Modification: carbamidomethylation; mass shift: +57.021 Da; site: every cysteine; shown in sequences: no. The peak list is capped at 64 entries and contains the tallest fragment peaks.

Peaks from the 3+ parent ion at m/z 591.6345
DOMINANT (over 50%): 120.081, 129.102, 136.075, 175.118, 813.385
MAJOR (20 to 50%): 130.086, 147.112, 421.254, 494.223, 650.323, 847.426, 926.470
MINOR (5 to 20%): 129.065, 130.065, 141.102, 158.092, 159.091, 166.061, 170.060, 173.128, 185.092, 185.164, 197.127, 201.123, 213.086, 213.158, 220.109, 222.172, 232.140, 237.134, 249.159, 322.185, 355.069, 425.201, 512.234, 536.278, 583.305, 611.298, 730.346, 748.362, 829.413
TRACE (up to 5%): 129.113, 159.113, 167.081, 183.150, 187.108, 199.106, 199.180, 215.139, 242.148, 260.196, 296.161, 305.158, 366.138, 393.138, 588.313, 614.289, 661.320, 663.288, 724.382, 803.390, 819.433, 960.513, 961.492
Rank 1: VHPPTESVLYNDVFR
Assignment confidence: firm, 99%
Chemical formula: C81H121N21O24 | Share of listed intensity explained: 58% | Observed mass: 1771.882 Da
What each peak is: immonium F at 120.08, immonium R at 129.11, immonium Y at 136.08, y1-17 at 158.09, internal SV-28 at 159.11, y1 at 175.12, internal VL-28 at 185.16, internal SV at 187.11, internal PT at 199.11, internal VL at 213.16, b2 at 237.13, internal PPT at 296.16, y2-17 at 305.16, y2 at 322.19, internal YND at 393.14, y3 at 421.25, internal PPTE at 425.20, internal PPTES at 512.23, y4 at 536.28, internal PPTESV at 611.30, y5 at 650.32, b6 at 661.32, b7-18 at 730.35, b7 at 748.36, y6 at 813.39, a8 at 819.43, b8-18 at 829.41, b8 at 847.43, y7 at 926.47, b9 at 960.51

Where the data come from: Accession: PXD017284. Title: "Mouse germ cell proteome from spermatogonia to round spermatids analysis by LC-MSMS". Sample from Mus musculus. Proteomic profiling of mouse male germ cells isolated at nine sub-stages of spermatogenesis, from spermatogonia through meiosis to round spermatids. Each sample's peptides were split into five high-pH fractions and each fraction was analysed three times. Digestion: trypsin. These are HCD spectra acquired on Q Exactive HF.